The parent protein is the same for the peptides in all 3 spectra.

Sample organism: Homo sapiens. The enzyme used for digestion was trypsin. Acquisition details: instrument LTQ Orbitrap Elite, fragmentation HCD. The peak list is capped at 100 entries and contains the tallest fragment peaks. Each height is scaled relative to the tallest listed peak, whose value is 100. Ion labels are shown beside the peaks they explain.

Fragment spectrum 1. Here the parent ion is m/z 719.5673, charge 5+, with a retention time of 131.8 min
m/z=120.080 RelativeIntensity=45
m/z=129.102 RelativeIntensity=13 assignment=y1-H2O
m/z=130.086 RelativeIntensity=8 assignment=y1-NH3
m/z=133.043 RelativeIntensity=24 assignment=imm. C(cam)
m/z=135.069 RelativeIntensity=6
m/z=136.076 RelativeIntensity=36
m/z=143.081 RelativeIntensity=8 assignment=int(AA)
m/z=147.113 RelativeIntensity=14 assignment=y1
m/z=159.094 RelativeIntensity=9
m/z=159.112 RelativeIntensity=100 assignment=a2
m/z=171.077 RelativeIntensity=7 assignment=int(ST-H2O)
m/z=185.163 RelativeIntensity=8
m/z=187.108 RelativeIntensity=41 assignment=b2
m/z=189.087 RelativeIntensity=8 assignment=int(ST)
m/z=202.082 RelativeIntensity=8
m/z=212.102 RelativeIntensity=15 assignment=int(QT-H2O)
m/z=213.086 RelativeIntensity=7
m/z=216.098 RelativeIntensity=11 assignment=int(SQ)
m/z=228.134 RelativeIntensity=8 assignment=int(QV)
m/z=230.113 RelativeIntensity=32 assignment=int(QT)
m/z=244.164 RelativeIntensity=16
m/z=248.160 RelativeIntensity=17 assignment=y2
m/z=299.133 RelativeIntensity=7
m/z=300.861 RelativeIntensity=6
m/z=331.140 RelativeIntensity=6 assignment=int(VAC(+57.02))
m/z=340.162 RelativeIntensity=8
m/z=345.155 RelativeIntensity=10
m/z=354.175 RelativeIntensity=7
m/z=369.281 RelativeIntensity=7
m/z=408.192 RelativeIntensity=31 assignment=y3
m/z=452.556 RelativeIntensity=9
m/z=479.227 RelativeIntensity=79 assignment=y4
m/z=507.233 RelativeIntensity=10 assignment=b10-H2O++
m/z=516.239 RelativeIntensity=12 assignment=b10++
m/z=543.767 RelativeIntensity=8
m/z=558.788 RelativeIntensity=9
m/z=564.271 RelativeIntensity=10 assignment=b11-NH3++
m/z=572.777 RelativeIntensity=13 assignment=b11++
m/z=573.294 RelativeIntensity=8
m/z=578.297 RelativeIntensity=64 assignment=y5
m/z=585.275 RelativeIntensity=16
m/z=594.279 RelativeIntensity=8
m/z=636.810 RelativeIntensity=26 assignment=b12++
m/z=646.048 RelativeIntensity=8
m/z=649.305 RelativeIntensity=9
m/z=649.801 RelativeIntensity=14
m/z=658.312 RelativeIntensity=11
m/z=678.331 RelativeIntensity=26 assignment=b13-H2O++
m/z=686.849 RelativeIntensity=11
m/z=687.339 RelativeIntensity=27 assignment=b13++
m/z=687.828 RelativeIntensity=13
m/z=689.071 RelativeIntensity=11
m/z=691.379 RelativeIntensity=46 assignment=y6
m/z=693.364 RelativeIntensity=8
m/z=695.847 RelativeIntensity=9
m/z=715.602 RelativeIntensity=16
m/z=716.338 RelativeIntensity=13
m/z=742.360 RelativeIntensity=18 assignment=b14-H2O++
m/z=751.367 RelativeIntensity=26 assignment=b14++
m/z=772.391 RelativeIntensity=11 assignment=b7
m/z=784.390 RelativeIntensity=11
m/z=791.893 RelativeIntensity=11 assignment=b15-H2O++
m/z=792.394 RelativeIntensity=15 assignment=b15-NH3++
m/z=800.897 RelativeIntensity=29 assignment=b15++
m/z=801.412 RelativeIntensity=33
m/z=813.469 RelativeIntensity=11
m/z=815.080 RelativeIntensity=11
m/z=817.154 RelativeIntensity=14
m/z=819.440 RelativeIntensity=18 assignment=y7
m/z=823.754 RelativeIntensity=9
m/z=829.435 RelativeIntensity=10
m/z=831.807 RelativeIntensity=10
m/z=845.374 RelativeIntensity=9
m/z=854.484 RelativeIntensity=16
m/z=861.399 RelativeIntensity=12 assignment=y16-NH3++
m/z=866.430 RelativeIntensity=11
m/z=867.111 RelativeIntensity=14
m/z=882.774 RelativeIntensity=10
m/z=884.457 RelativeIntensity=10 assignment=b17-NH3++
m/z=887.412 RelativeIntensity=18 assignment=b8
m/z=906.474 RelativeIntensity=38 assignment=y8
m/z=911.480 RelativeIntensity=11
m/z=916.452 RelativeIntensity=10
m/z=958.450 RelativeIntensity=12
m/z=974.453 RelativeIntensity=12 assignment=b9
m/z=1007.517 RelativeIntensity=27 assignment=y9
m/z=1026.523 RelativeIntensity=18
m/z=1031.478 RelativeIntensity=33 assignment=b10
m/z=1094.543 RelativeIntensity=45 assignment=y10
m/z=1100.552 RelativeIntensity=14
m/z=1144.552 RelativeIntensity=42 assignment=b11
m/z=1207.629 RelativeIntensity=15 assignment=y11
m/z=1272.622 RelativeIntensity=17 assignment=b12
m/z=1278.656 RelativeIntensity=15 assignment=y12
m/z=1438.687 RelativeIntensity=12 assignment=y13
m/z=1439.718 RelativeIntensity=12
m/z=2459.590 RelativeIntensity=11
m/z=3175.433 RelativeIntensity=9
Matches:
- SVAQRTEDSGLQTQVIAAATQC(+57.02)ALSTSQLVAC(+57.02)TK (confidence 0.99)

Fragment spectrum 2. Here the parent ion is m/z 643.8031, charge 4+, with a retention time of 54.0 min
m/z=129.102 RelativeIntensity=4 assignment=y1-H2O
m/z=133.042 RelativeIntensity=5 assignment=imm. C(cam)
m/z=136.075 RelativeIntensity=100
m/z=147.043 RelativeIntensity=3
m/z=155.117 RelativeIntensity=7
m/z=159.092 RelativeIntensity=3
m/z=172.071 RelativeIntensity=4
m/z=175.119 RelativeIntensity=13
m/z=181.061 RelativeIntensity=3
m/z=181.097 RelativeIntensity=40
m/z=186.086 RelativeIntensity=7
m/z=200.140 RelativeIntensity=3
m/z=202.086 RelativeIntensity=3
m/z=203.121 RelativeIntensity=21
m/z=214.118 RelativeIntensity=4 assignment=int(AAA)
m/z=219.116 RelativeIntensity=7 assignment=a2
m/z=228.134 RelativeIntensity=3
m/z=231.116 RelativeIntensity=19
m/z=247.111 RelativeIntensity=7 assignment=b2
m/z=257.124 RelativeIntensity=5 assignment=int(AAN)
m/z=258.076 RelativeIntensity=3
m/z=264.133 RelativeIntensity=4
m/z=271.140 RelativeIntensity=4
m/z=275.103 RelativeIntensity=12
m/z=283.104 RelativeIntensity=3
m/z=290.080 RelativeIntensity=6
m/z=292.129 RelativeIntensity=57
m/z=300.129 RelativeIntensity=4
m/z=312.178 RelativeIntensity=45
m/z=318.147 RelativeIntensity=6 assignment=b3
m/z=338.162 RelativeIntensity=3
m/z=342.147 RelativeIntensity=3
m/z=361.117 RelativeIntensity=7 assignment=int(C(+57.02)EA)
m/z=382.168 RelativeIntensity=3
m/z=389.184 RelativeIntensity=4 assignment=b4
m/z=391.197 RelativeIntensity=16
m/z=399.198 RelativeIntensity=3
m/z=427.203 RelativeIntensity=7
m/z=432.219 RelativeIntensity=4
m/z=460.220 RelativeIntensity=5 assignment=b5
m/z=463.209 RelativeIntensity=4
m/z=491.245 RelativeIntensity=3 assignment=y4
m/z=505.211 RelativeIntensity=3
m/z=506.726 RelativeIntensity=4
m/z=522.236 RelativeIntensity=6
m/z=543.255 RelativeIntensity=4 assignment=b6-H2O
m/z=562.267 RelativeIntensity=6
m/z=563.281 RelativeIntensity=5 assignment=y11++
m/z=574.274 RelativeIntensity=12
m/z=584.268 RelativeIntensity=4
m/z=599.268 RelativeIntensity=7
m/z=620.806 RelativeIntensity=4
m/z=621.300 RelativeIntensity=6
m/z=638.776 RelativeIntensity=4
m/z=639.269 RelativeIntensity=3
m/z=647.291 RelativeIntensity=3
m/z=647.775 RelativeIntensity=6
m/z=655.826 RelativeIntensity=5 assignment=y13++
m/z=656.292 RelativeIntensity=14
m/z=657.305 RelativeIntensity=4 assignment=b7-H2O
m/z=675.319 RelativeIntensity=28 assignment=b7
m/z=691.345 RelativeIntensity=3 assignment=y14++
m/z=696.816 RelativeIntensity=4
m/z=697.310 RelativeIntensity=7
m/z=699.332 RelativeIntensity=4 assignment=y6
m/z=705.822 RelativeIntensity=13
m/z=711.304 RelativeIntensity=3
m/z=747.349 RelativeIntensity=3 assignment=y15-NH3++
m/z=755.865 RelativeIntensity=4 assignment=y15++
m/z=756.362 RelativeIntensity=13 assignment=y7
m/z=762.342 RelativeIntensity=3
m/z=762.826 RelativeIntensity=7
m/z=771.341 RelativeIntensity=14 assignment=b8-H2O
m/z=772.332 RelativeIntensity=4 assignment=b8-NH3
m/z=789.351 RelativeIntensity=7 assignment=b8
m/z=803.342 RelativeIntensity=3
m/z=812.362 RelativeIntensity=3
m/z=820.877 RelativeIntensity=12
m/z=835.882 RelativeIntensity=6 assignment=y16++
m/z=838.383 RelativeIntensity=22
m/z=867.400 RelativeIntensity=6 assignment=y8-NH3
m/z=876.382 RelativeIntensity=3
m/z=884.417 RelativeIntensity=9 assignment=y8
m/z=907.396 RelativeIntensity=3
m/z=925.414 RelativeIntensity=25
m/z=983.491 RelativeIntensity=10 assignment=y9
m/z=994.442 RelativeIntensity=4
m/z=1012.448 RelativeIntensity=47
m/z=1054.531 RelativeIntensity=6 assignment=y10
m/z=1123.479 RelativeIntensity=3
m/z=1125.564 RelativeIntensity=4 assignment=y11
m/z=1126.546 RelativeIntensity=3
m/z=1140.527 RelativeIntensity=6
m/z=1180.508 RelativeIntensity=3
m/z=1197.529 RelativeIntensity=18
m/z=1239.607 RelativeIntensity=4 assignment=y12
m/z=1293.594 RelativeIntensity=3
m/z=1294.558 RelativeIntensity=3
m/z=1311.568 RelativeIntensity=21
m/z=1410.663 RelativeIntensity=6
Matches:
- M(+15.99)VAAATNNLC(+57.02)EAANAAVQGHASQEK (confidence 0.99)
Looks chimeric with: YQVMVNGQSSYTFDHR [z=3] - y1 175.119, b2 292.129, y2 312.178, b3 391.197, y3 427.203, b4 522.236, y4 574.274, y6 838.383, y7 925.414, y8 1012.448, y10 1197.529, y11 1311.568

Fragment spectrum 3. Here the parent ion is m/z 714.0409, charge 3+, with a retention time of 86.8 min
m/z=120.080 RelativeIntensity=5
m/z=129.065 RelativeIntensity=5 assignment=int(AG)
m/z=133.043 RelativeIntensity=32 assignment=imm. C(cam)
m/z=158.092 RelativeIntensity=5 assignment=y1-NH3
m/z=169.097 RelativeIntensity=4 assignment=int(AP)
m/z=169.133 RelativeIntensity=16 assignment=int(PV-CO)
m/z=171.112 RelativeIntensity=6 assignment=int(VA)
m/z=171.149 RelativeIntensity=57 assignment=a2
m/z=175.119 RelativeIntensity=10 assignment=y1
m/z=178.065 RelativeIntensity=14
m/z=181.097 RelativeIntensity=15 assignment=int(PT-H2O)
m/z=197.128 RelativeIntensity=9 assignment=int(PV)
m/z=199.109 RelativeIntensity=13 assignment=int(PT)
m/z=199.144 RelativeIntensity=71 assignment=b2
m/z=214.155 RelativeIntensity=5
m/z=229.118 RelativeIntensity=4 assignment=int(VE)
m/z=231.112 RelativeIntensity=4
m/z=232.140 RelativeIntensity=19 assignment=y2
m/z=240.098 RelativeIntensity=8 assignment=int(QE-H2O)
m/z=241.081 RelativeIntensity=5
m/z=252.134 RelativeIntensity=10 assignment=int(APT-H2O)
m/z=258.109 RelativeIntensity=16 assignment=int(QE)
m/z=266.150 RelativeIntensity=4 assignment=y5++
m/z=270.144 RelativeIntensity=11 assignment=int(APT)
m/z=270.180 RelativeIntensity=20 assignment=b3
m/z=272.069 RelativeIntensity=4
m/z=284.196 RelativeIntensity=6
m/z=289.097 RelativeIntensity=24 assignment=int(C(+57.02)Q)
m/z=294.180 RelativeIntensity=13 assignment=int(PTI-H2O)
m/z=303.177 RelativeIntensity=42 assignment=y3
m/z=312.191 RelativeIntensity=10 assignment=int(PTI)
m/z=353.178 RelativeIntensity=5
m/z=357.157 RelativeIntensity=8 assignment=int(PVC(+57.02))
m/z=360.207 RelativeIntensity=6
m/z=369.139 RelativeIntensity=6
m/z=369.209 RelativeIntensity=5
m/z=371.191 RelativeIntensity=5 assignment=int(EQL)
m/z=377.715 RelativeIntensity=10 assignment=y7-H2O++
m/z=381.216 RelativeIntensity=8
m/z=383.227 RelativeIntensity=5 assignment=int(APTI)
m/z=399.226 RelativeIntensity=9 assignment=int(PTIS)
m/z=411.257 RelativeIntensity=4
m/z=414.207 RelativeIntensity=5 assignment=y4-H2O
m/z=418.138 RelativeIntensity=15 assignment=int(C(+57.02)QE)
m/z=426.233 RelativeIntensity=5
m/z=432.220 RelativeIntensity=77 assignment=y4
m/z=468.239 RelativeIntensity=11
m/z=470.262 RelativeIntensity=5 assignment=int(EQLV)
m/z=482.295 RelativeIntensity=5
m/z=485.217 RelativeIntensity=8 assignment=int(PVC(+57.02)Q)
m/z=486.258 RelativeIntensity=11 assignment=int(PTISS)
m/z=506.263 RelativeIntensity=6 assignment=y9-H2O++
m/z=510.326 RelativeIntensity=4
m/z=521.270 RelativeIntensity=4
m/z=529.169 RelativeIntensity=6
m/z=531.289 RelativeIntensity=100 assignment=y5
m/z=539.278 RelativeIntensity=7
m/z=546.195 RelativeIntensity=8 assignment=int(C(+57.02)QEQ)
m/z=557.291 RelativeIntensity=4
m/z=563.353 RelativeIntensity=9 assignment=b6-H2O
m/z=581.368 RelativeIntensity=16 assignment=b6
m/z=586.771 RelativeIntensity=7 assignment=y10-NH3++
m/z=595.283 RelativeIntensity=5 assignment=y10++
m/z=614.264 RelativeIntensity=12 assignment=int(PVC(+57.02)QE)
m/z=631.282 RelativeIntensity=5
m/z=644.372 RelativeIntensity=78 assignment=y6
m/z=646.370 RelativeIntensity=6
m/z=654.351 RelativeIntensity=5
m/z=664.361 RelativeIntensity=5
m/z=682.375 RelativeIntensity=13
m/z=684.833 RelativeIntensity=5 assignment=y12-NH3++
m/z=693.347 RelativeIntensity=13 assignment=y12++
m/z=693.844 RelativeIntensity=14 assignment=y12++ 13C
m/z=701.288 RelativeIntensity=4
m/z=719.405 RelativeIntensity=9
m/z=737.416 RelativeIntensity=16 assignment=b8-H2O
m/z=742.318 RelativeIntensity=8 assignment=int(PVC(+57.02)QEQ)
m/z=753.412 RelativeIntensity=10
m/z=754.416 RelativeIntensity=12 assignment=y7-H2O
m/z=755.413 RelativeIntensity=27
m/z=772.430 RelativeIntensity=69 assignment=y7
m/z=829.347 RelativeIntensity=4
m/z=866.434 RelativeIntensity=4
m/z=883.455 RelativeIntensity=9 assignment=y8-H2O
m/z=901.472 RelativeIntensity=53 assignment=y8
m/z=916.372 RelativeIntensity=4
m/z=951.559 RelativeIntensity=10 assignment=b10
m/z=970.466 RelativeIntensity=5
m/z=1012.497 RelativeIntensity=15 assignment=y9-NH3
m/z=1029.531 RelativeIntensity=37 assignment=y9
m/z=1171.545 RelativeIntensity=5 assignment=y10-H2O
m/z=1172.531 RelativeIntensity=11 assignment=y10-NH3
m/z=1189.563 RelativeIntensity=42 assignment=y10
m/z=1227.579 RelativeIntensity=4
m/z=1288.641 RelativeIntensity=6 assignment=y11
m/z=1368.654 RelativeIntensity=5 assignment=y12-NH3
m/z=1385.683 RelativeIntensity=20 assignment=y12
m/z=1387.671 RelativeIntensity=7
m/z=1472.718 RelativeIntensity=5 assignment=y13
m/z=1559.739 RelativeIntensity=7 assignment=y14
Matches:
- VVAPTISSPVC(+57.02)QEQLVEAGR (confidence 0.99)

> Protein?
Talin-1 (TLN1, Q9Y490).